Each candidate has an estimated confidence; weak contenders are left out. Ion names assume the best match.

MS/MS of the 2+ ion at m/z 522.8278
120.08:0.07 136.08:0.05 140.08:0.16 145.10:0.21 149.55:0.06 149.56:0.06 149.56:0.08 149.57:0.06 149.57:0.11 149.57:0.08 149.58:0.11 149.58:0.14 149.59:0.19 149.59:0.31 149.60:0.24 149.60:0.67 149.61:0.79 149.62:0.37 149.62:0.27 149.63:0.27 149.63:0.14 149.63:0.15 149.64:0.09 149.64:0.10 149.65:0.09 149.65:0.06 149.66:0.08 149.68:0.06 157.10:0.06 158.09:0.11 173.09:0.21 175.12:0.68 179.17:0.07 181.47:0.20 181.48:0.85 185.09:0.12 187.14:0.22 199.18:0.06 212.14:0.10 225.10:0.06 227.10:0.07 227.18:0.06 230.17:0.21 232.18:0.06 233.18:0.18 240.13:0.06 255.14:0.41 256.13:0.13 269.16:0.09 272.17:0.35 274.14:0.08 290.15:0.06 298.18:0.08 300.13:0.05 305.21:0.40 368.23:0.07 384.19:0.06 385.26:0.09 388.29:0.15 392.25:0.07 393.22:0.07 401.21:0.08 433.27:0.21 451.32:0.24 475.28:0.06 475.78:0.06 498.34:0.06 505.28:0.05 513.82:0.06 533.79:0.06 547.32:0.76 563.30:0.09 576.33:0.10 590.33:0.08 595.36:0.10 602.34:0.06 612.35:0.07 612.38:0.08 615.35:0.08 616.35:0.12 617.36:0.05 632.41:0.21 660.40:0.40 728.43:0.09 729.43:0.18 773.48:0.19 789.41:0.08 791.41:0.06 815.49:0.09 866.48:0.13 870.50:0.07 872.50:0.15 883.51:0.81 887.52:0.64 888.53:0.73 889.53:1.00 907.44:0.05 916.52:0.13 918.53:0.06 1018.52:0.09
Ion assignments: 175.12 -> y1, 272.17 -> y2, 385.26 -> y3, 498.34 -> y4, 612.38 -> y5, 433.27 -> b2, 547.32 -> b3, 660.40 -> b4, 773.48 -> b5, 158.09 -> y1-NH3, 255.14 -> y2-NH3, 368.23 -> y3-NH3, 595.36 -> y5-NH3, 632.41 -> a4, 513.82 -> parent-H2O++, 305.21 -> cleaved tag
Call: [TMTpro]-AGNIIPR - 95%
PTMs: a TMTpro tag on the N-terminus | Chemical formula: C40[13C]7H82N12[15N]2O12 | Calculated mass: 1043.6412 Da | Share of listed intensity explained: 23% | Observed mass: 1043.641 Da | Residues whose order the peaks leave open: A1-G2

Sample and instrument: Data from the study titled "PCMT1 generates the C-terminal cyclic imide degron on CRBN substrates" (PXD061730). Species listed for the study: Homo sapiens and Mus musculus. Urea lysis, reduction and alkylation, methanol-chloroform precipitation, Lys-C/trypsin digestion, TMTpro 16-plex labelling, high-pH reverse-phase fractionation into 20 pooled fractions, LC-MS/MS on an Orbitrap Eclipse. Experimental condition: run type: fraction series; material: hippocampus; tmt channels: wild type and Crbn knockout mice (4 each); fraction: 14. The digest was prepared with trypsin. Setup: Orbitrap Eclipse, HCD.